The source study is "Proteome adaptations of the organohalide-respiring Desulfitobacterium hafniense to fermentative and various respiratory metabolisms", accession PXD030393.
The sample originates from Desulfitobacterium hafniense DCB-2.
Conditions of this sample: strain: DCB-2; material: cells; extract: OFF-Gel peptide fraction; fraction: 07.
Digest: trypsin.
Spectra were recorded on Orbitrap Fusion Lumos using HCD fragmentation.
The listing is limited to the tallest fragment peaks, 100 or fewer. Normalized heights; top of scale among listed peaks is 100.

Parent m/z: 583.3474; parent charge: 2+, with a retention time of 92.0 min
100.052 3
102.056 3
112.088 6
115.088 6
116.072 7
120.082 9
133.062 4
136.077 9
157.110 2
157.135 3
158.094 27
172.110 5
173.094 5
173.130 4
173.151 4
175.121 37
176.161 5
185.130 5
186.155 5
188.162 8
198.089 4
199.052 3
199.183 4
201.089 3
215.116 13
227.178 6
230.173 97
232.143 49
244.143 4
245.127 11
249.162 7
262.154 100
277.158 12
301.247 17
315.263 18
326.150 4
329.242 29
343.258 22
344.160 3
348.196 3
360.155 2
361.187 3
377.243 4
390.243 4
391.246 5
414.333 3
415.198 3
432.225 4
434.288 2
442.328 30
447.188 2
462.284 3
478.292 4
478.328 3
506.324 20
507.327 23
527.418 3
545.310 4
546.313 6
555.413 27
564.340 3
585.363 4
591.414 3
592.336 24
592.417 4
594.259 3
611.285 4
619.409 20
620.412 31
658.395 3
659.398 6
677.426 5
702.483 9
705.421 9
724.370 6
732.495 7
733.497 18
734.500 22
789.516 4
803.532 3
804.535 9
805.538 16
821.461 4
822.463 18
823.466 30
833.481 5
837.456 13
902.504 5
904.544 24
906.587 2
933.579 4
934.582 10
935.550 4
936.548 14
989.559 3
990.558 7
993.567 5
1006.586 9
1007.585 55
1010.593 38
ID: [+229.1629]-VLLFSDSR (0.99)
Modified residues: a TMT 6/10/11-plex tag on the N-terminus
Formula: C50[13C]4H89N12[15N]O15
Calculated mass: 1164.6706 Da
Precursor mass error: +8.3 ppm
Backbone bonds with an ion: 7 of 7
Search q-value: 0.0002
Observed mass: 1164.680 Da
Order not shown by the fragments: none
Peak assignments: 112.09 [R-17 immonium] | 120.08 [F immonium] | 157.11 [y1-18] | 158.09 [y1-17] | 175.12 [y1] | 230.17 [intact tag] | 244.14 [y2-18] | 245.13 [y2-17] | 262.15 [y2] | 301.25 [a1] | 329.24 [b1] | 348.20 [int LFS] | 360.16 [y3-17] | 414.33 [a2] | 442.33 [b2] | 447.19 [y4-17] | 527.42 [a3] | 555.41 [b3] | 594.26 [y5-17] | 611.29 [y5] | 702.48 [b4] | 724.37 [y6] | 789.52 [b5] | 837.46 [y7] | 904.54 [b6]